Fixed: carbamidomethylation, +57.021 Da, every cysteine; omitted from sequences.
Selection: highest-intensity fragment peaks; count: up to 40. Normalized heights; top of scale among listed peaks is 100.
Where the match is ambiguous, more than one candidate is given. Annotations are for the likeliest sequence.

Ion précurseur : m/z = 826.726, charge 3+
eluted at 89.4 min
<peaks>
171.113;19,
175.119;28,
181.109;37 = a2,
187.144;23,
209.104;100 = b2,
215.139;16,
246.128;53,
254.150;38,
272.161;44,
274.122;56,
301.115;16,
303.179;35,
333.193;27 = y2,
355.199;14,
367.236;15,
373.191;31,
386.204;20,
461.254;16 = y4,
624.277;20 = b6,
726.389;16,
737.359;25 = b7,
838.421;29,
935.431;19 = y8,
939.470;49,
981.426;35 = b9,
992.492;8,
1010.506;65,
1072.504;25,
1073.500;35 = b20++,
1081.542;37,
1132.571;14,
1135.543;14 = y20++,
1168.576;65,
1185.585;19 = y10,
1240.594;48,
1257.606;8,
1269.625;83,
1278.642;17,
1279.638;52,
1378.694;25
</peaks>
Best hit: HATDAQIDEIQALHDEMVGAWK - highly likely
Chemical formula: C107H164N30O36S; Cleavages seen: 8 of 21; Observed mass: 2477.156 Da; Residues the ladder does not order: H1-A2, T3-Q6, D8-E9, I10-A12, L13-H14, D15-V18, G19-A20, W21-K22
Likely interfering peptide: GITITSAATTTFWQR [z=2] - b2 171.113, y1 175.119, b3 272.161, y2 303.179, y6 838.421, y7 939.470, y8 1010.506, y9 1081.542, y10 1168.576, y11 1269.625

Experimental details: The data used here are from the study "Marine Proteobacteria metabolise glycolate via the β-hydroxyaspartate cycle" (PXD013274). Taxon: Paracoccus denitrificans PD1222. Digested with trypsin. Instrument = Q Exactive.